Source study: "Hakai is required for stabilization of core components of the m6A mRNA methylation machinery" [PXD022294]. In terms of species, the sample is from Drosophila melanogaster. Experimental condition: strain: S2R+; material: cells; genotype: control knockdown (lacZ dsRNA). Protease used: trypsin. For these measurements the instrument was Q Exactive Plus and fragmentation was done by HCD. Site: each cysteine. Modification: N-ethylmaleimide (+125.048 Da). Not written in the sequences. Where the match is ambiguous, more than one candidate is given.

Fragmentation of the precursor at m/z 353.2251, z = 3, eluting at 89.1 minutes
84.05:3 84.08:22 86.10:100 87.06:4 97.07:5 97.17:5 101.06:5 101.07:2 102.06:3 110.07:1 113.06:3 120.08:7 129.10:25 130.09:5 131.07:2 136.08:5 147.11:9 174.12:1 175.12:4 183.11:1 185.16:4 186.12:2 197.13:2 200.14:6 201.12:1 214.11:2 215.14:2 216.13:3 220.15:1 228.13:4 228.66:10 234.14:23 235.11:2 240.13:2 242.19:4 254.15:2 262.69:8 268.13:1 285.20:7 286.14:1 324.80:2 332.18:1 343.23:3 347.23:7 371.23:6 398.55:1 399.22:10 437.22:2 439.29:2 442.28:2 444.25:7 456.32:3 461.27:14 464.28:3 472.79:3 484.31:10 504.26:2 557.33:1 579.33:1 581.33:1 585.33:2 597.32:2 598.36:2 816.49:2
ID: LKEIINISK (0.99)
Modified residues: none
Elemental formula: C48H88N12O14
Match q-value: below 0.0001
Neutral mass: 1056.653 Da
Identified fragments:
84.05 3 imm(E-18)
84.08 22 imm(K-17)
86.10 100 imm(L/I)
87.06 4 imm(N)
97.07 5 ?
97.17 5 ?
101.06 5 ?
101.07 2 ?
102.06 3 imm(E)
110.07 1 ?
113.06 3 ?
120.08 7 ?
129.10 25 y1-18
130.09 5 y1-17
131.07 2 ?
136.08 5 ?
147.11 9 y1
174.12 1 y3^2
175.12 4 ?
183.11 1 int. IS-18
185.16 4 ?
186.12 2 ?
197.13 2 ?
200.14 6 int. IN-28
201.12 1 int. IS
214.11 2 ?
215.14 2 ?
216.13 3 y2-18
220.15 1 ?
228.13 4 int. IN
228.66 10 ?
234.14 23 y2
235.11 2 ?
240.13 2 ?
242.19 4 b2
254.15 2 ?
262.69 8 ?
268.13 1 ?
285.20 7 ?
286.14 1 ?
324.80 2 ?
332.18 1 ?
343.23 3 a3
347.23 7 y3
371.23 6 b3
398.55 1 ?
399.22 10 ?
437.22 2 ?
439.29 2 ?
442.28 2 ?
444.25 7 y4-17
456.32 3 a4
461.27 14 y4
464.28 3 y8-17^2
472.79 3 y8^2
484.31 10 b4
504.26 2 ?
557.33 1 y5-17
579.33 1 ?
581.33 1 ?
585.33 2 ?
597.32 2 ?
598.36 2 ?
816.49 2 y7